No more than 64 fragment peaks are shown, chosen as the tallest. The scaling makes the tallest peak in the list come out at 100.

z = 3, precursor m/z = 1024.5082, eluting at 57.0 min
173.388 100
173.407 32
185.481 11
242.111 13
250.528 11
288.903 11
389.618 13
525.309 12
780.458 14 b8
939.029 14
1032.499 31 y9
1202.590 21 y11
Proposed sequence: VNPGSVILSGVM[Oxidation]M[Oxidation]FEYLGLQDVADDITR [60%]; or something unlisted [40%]
Neutral mass: 3070.503 Da

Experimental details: Species of origin: Ferrimicrobium acidiphilum DSM 19497. Digestion of the proteins employed trypsin. Which instrument and fragmentation? Orbitrap Fusion and HCD.